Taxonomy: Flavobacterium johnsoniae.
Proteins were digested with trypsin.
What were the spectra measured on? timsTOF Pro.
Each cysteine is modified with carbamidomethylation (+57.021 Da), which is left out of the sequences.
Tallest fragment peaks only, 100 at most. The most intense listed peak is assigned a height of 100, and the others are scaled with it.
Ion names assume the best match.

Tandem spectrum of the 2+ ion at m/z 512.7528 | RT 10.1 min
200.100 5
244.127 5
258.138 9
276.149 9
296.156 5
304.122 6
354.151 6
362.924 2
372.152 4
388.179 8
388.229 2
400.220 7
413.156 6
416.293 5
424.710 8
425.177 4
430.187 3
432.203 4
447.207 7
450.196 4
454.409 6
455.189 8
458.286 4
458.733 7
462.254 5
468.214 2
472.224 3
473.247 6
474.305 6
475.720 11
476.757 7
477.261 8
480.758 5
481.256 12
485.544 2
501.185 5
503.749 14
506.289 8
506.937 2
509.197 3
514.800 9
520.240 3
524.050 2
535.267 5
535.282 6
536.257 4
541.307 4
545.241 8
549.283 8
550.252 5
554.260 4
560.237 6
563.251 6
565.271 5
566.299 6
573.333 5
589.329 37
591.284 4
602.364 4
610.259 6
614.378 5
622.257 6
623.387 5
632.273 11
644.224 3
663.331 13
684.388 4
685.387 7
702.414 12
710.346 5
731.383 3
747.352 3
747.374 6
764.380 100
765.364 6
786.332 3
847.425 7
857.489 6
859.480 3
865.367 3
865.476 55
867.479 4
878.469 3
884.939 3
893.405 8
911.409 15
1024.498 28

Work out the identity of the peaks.
y4+ at 462.254 | y5+ +S at 549.283 | y6+ +N at 663.331 | y7+ +T at 764.380 | y8+ +M[+15.9949] at 911.409 | b5+ at 563.251 | y7-NH3+ at 747.352 | y8-H2O+ at 893.405 | y8-H2O++ at 447.207 | b5-H2O+ at 545.241 | b6-H2O+ at 632.273 | precursor-H2O++ at 503.749 | precursor+ at 1024.498 | int(NSSV) at 388.179

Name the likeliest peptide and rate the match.
IM[+15.9949]TNSSVEK
Conf.: 99%

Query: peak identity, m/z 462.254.
m/z: 462.254 | Ion: y4+ | Description: the last 4 residues (SVEK), charge 1+

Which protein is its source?
Dihydrolipoyl dehydrogenase (SAMN05444388_102205, A0A1M5IQ39), residues 229 to 237 (other genes whose proteins hold it: 1).